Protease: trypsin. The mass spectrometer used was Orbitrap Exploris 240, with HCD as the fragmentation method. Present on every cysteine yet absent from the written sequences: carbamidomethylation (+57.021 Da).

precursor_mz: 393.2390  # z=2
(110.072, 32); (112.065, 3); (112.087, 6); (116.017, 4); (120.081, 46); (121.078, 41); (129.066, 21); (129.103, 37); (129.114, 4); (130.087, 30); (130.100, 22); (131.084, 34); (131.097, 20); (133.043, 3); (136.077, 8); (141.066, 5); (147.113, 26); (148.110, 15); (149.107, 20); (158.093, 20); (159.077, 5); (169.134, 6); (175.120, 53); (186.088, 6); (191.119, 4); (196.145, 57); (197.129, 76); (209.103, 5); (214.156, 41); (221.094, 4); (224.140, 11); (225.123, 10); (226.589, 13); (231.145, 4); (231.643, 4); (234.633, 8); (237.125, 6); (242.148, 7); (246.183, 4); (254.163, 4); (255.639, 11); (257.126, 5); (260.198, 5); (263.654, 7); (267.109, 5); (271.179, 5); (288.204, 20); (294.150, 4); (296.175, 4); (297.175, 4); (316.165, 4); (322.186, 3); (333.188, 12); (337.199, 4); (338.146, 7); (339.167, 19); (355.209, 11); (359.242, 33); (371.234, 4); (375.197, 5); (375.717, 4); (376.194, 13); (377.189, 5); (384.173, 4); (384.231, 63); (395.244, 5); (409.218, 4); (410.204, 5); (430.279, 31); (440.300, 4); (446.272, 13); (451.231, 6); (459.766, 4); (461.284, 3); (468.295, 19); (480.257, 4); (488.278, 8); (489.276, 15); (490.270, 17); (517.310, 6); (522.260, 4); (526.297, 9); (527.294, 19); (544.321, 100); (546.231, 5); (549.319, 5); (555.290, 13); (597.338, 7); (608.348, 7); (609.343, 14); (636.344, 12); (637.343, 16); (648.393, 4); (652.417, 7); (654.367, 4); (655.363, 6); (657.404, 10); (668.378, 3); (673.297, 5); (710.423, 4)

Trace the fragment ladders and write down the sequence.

The precursor at m/z 393.2390 with charge 2+ has a neutral mass of 784.463 Da.

Take water plus a proton (19.018) as the start and read the y series from the C-terminus:
y1 175.120: +156.102 = R
y2 288.204: +113.084 = L/I
y3 359.242: +71.038 = A
y4 430.279: +71.037 = A
y5 544.321: +114.042 = N
y6 657.404: +113.083 = L/I
Between the last y ion and the whole peptide (MH+): 128.07 = Q

Assigned peptide QINAALR, theoretical mass 784.456 Da. Caveat: nothing in these steps tells L from I.

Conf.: very strong
Identified fragments:
544.32,y5
384.23,precursor-H2O^2
175.12,y1
214.16,a2
359.24,y3
430.28,y4
288.20,y2
158.09,y1-NH3
339.17,b3-NH3
527.29,y5-NH3
224.14,b2-H2O
225.12,b2-NH3
657.40,y6
242.15,b2
112.09,immonium R-NH3
271.18,y2-NH3
257.13,internal NAA
410.20,b4-NH3
409.22,b4-H2O
129.11,immonium R
480.26,b5-H2O